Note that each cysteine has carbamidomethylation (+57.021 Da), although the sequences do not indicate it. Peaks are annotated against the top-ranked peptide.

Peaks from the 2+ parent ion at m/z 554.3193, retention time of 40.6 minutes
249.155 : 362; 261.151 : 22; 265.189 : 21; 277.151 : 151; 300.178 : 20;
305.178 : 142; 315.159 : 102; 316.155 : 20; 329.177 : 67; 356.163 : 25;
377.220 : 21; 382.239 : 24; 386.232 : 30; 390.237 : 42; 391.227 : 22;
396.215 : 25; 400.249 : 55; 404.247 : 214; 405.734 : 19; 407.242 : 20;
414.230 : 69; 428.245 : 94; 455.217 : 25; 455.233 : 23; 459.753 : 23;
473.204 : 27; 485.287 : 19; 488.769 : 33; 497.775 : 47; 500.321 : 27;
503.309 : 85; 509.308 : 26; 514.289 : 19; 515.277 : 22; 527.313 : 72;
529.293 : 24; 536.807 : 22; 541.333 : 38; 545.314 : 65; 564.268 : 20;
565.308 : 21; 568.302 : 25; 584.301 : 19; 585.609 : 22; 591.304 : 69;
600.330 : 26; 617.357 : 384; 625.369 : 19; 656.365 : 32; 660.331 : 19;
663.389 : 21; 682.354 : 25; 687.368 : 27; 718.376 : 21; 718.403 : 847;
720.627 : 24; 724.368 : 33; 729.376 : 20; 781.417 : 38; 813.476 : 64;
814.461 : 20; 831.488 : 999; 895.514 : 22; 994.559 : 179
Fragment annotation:
305.178	y3
404.247	y4
503.309	y5
617.357	y6
718.403	y7
831.488	y8
994.559	y9
497.775	y9 2+
277.151	b2
390.237	b3
386.232	y4-H2O
600.330	y6-NH3
300.178	y6-H2O 2+
813.476	y8-H2O
814.461	y8-NH3
407.242	y8-H2O 2+
488.769	y9-H2O 2+
687.368	b6-NH3
249.155	a2
545.314	parent-H2O 2+
329.177	int(LTN)
414.230	int(TNVV)
428.245	int(LTNV)
Peptide candidates:
1. LYLTNVVTGK [0.99]
Mods: none
Formula: C51H86N12O15
Precursor error: -8.6 ppm
Intensity explained: 77%
Backbone bonds with an ion: 7 of 9
Observed mass: 1106.624 Da
Order not shown by the fragments: T8-K10

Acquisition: The protease used was trypsin.